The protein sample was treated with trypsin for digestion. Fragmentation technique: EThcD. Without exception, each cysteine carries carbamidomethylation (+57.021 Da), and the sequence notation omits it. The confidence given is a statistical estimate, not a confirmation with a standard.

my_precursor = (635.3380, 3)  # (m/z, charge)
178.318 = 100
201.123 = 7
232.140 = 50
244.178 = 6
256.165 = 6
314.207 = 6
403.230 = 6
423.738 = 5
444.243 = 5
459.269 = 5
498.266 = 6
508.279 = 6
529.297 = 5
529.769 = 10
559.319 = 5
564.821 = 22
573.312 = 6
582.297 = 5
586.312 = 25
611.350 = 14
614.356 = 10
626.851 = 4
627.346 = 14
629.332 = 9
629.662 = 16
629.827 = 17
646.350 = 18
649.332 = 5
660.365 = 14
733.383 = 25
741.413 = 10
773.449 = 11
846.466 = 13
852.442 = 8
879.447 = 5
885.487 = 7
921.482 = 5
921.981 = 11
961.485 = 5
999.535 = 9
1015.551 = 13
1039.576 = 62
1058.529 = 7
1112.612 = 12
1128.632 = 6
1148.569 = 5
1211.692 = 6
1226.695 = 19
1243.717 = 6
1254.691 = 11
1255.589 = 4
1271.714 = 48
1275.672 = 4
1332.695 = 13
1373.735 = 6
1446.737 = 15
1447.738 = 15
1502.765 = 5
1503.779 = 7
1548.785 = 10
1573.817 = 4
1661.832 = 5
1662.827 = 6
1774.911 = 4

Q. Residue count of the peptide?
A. It contains 17 residues.

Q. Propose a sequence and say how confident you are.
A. SIANELIWMLSGNTNIK
Certainty: high, 99%

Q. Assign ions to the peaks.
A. b2 = 201.12, z2 = 244.18, c4 = 403.23, y8++ = 423.74, z4 = 459.27, z5 = 573.31, y10++ = 582.30, precursor-H2O+++ = 629.33, precursor-NH3+++ = 629.66, y11-H2O++ = 629.83, y6 = 646.35, y7 = 733.38, b7 = 741.41, y8 = 846.47, y15++ = 852.44, z9 = 961.49, b9 = 1058.53, z10+H = 1148.57, c11 = 1275.67, c12 = 1332.70, z12 = 1373.74, c13 = 1446.74, c13 isotope = 1447.74, z13 = 1502.77, z13+H = 1503.78, c15 = 1661.83, c15 isotope = 1662.83, c16 = 1774.91

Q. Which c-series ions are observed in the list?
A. c4, c11, c12, c13, c15 and c16.